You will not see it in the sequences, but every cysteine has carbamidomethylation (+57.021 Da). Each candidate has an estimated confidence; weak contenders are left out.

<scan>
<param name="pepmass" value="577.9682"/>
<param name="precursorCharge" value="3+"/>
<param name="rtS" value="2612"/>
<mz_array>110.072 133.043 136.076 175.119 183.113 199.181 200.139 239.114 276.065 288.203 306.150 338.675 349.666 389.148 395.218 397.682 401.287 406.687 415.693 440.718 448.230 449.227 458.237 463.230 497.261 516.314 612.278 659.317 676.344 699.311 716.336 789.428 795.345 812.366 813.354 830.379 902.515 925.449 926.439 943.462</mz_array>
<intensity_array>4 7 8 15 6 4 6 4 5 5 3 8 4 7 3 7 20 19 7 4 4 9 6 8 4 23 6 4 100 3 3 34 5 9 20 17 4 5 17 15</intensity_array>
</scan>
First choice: QVTHYSNLLCDLLR, probability 99%
Elemental formula: C75H122N22O23S
Calculated monoisotopic mass: 1730.8774 Da
Mass error: +3.1 ppm
Cleavages seen: 8 of 13
Protein match: Breast cancer anti-estrogen resistance protein 1 (BCAR1, P56945)
Protein positions: 811-824
Taxon: Homo sapiens
Neutral mass: 1730.883 Da
Order not fixed by the main ion series: Q1-S6
Peak labels: 110.072 -> imm(H); 133.043 -> imm(C(cam)); 136.076 -> imm(Y); 175.119 -> y1+; 200.139 -> a2+; 239.114 -> int. TH; 276.065 -> int. CD; 288.203 -> y2+; 306.150 -> b5-H2O++; 338.675 -> y5++; 349.666 -> b6-H2O++; 389.148 -> int. LCD; 395.218 -> y6++; 401.287 -> y3+; 406.687 -> b7-H2O++; 415.693 -> b7++; 448.230 -> b4-H2O+; 463.230 -> b8-H2O++; 516.314 -> y4+; 612.278 -> b5-NH3+; 659.317 -> y5-NH3+; 676.344 -> y5+; 699.311 -> b6-NH3+; 716.336 -> b6+; 789.428 -> y6+; 812.366 -> b7-H2O+; 813.354 -> b7-NH3+; 830.379 -> b7+; 902.515 -> y7+; 925.449 -> b8-H2O+; 926.439 -> b8-NH3+; 943.462 -> b8+

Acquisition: Organism of origin: Homo sapiens. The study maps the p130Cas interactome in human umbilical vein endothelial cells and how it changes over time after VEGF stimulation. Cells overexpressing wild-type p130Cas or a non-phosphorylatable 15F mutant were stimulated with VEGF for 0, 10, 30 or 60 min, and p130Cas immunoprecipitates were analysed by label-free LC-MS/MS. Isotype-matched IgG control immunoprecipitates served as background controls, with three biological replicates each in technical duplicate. Conditions of this sample: strain: HUVEC; material: endothelial cell lysate immunoprecipitate; genotype: p130Cas 15F mutant overexpression; treatment: untreated; time: 0 min; extract: p130Cas IP; method: nanoLC-MS/MS Q Exactive, label-free DDA. Ion dissociation was performed by HCD.